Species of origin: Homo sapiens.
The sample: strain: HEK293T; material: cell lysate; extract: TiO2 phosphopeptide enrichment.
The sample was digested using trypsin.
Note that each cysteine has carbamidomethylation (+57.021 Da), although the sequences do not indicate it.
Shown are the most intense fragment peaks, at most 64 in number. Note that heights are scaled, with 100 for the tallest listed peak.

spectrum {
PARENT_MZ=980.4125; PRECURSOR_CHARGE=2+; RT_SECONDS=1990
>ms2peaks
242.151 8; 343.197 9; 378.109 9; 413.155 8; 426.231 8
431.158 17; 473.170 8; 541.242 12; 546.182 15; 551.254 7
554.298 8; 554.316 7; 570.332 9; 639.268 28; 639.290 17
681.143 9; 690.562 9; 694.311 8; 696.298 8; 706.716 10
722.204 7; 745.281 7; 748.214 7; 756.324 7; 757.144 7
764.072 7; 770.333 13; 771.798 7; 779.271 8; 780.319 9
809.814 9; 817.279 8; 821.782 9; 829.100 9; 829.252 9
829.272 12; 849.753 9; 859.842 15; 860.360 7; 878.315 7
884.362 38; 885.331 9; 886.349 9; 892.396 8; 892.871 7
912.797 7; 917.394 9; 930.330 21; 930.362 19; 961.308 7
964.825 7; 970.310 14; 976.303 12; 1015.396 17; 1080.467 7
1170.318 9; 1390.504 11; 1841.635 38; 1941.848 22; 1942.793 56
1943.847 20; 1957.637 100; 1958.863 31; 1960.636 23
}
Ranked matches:
1. QITQVY(+79.97)GFYDECQTK: favoured, 75%
2. QITQVYGFY(+79.97)DECQTK: outside chance, 15%
Source protein: Serine/threonine-protein phosphatase 6 catalytic subunit (PPP6C, O00743)
Location: 118-132
Protein's organism: Homo sapiens
Marked peaks for the first candidate: {"780.32": "y6", "1390.50": "y10", "859.84": "y13++", "242.15": "b2", "343.20": "b3"}